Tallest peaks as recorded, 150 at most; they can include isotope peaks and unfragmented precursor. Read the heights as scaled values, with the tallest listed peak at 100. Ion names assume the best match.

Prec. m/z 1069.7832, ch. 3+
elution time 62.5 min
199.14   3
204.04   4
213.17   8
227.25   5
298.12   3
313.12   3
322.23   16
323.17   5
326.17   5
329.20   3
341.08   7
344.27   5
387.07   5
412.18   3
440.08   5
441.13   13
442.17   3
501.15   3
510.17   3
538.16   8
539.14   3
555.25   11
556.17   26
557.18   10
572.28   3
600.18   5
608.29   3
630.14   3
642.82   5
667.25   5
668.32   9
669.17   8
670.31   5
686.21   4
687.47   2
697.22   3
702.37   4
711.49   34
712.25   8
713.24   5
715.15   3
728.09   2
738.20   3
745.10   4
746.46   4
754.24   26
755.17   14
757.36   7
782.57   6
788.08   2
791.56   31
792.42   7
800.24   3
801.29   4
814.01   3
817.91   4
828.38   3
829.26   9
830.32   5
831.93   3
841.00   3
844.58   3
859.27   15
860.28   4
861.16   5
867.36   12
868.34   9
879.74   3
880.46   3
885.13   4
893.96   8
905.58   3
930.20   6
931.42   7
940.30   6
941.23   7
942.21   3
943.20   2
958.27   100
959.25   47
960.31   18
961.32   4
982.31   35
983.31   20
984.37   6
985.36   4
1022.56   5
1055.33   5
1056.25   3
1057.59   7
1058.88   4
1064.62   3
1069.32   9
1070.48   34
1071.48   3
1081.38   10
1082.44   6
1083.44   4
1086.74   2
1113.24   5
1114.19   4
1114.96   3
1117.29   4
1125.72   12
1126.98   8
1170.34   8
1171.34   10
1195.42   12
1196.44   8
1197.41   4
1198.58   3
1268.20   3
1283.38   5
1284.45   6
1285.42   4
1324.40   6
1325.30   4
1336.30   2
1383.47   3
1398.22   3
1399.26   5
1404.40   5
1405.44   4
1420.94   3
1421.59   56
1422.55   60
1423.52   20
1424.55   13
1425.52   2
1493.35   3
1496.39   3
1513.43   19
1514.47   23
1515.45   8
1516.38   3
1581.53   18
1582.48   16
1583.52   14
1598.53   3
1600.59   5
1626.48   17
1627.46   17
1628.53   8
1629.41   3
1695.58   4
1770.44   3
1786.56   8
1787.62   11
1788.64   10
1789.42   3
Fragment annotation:
322.23  y2
538.16  y4
539.14  y4 isotope
630.14  b5
667.25  y5
711.49  y12(2+)
745.10  b6
754.24  y6
755.17  y6 isotope
791.56  y13(2+)
859.27  b7
860.28  b7 isotope
867.36  y7
893.96  b15(2+)
940.30  b8-18
958.27  b8
959.25  b8 isotope
982.31  y8
983.31  y8 isotope
1055.33  b9
1056.25  b9 isotope
1081.38  y9
1082.44  y9 isotope
1125.72  y19(2+)
1170.34  b10
1171.34  b20(2+)
1195.42  y10
1196.44  y10 isotope
1283.38  b11
1324.40  y11
1325.30  y11 isotope
1421.59  y12
1422.55  y12 isotope
1513.43  b13
1514.47  b13 isotope
1581.53  y13
1582.48  y13 isotope
1626.48  b14
1627.46  b14 isotope
1786.56  b15
Plausible peptides:
- DDFDHDNVPDIDDIC(+57.02)PENVDISETDFR (99%)
Elemental formula: C134H195N35O55S; Calculated mass: 3206.3258 Da; Explained intensity: 54%; Bond coverage: 19 of 26

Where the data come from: The sample was prepared from Sus scrofa domesticus. Recorded for this sample: material: articular cartilage explant; medium: SILAC DMEM with 10% dialyzed FBS, heavy arginine and lysine. The protease here was trypsin. The instrument was Orbitrap Fusion Lumos, and the fragmentation method was HCD. Fragment tolerance: 0.5 m/z.